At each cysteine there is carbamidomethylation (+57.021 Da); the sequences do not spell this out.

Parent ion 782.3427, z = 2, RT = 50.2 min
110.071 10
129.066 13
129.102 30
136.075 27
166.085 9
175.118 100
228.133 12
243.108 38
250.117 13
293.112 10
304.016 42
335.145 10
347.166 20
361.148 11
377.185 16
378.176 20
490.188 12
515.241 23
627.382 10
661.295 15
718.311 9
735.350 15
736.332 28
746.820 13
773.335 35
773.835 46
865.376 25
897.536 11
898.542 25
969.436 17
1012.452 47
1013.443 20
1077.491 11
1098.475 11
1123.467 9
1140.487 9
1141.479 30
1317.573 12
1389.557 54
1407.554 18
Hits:
1) AGNYEFESYRGDR [0.99]
Mods: none
Calculated mass: 1562.6750 Da
Mass error: -2.6 ppm
Backbone bonds with an ion: 7 of 12
Measured neutral mass: 1562.671 Da
Ions assigned:
175.118 y1
1389.557 b12
1012.452 y8-NH3
773.835 precursor-NH3++
243.108 b3
773.335 precursor-H2O++
1141.479 y9-NH3
736.332 y6-NH3
136.075 immonium Y
865.376 y7-NH3
515.241 y8++
347.166 y3
377.185 y6++
735.350 y6-H2O
661.295 y10++
746.820 y12++
129.066 b2
293.112 YE internal
718.311 y11++

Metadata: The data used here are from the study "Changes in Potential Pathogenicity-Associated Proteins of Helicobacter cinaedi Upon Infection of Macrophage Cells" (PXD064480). The material is from Helicobacter cinaedi CCUG 18818 = ATCC BAA-847. Experimental condition: strain: ATCC BAA-847. Digest: trypsin. MS instrument: Q Exactive HF.